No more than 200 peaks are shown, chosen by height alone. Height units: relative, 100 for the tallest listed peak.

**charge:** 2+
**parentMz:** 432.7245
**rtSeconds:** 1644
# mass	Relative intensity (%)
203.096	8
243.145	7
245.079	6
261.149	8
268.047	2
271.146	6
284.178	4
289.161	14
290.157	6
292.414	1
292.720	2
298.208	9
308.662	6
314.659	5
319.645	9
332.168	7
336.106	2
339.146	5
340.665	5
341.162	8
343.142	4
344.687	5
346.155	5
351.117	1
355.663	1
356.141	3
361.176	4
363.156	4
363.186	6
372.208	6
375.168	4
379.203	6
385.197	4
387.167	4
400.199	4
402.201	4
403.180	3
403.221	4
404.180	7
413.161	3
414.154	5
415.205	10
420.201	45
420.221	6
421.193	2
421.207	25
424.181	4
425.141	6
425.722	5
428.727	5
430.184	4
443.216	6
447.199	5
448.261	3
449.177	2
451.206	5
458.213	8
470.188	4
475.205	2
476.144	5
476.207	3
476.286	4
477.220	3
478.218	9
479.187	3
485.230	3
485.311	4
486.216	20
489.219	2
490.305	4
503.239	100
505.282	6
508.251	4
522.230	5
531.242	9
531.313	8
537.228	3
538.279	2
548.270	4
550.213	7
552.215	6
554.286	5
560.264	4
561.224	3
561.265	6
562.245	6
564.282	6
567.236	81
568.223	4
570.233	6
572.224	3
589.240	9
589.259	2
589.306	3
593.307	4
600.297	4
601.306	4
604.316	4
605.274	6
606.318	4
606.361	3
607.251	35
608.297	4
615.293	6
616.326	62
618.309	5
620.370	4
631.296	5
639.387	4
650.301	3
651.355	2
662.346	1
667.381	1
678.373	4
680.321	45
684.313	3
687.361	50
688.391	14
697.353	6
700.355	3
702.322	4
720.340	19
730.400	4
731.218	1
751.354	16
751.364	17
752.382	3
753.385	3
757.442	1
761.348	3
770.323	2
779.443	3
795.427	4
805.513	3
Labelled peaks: 289.161 is y3+; 420.201 is y4+; 567.236 is y5+; 680.321 is y6+; 340.665 is y6++; 751.364 is y7+; 298.208 is b3+; 503.239 is y5-CH4SO+; 550.213 is y5-NH3+; 616.326 is y6-CH4SO+; 308.662 is y6-CH4SO++; 687.361 is y7-CH4SO+; 615.293 is b6-H2O+; 336.106 is int(M[+15.9949]MG); 421.207 is y4+ isotope
Best candidate: LAIM[+15.9949]MGGR
Reliability: almost certain
Calculated mass: 863.4357 Da; Cleavages seen: 5 of 7; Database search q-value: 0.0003; Source protein: ATP-dependent zinc metalloprotease FtsH (ftsH, B8H444)

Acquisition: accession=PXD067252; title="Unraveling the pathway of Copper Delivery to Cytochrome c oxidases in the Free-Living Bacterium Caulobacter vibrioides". Biological source: Caulobacter vibrioides NA1000. Sample conditions: strain: NA1000; material: whole cells. Cleaved with trypsin. Measurements were performed with timsTOF Pro as the instrument.